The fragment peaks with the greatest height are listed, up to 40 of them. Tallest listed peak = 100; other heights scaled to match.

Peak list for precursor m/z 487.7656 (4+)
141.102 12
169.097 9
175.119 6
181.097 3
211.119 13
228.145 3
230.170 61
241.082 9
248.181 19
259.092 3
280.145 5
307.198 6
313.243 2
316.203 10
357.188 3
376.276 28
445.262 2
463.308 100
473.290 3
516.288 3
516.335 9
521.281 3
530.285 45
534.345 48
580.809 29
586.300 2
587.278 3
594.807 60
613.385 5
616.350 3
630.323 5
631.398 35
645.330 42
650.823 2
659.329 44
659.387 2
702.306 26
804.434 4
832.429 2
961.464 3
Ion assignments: 376.28 y1 +K(+229.16), 463.31 y2 +S, 534.35 y3 +A, 631.40 y4 +P, 316.20 y4^2, 228.15 b2 +AR, 357.19 b3 +E, 587.28 b5 +ET, 702.31 b6 +D, 530.29 b7^2 +K(+229.16), 594.81 b8^2 +E, 659.33 b9^2 +E, 516.34 y3-H2O, 613.39 y4-H2O, 307.20 y4-H2O^2, 211.12 b2-NH3, 521.28 b7-H2O^2, 586.30 b8-NH3^2, 141.10 PA-CO internal, 169.10 PA internal, 241.08 EE-H2O internal, 259.09 EE internal, 473.29 DK(+229.16) internal, 616.35 K(+229.16)EE internal, 230.17 tag ion
Plausible peptides:
#1 AREETDK(+229.16)EEPASK(+229.16) [confident, 99%]
Backbone bonds with an ion: 10 of 12
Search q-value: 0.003
Source protein: Lupus La protein (SSB, P05455)
Order taken from the database: A1-R2, E4-T5

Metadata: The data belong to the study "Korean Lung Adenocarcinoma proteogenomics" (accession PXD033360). The sample analysed here came from Homo sapiens. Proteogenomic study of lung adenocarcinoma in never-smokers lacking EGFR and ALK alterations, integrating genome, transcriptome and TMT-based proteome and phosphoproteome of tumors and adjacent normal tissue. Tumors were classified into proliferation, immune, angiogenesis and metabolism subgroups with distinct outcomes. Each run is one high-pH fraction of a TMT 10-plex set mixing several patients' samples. Sample details: material: lung tissue; clinical group: never-smoker lung adenocarcinoma without EGFR or ALK alteration; extract: tryptic peptides, high-pH reversed-phase fraction, global proteome; fraction: 24. Peptides were generated by digestion with trypsin. Spectra from Q Exactive, fragmentation method HCD.